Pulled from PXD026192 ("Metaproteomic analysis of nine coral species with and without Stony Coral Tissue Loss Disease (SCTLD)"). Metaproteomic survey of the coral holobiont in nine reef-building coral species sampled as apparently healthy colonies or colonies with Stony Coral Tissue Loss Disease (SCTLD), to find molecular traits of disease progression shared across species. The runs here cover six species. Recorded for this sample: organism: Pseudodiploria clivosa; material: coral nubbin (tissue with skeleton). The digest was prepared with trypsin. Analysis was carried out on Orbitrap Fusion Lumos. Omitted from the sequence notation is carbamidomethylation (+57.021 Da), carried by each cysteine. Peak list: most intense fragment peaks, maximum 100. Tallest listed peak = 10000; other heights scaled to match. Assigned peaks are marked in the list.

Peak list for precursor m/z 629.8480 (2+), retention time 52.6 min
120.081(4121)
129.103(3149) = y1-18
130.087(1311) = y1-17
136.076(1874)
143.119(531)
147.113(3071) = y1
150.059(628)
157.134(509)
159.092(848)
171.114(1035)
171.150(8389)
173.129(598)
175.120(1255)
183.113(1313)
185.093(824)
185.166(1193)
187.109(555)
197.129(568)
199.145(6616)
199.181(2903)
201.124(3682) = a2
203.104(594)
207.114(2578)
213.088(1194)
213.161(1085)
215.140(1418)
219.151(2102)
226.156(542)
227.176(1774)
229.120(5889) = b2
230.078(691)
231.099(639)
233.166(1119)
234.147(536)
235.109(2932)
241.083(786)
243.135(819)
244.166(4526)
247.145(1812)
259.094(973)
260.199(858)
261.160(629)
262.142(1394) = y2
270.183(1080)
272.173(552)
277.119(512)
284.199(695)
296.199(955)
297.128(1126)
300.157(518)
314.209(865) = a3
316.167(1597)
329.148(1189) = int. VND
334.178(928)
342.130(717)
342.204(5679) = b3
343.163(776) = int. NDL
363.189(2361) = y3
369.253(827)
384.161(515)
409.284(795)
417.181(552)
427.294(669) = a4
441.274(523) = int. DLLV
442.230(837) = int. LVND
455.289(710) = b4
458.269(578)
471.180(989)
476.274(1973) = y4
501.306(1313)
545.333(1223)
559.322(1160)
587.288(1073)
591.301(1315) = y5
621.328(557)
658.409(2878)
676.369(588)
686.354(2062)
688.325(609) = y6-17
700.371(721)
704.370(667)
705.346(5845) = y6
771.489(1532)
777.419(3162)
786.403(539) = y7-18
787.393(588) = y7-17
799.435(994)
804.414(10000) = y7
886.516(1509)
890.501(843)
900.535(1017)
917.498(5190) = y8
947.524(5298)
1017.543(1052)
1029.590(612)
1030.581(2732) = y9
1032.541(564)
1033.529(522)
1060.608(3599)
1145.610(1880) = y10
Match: LDLLVNDLTDK
Estimated probability: 0.99
Modifications: none
Molecular formula: C55H95N13O20
Calculated mass: 1257.6816 Da
Precursor mass error: -0.1 ppm
Intensity explained: 37%
Bond coverage: 10 of 10
Precursor neutral mass: 1257.681 Da
Order taken from the database: none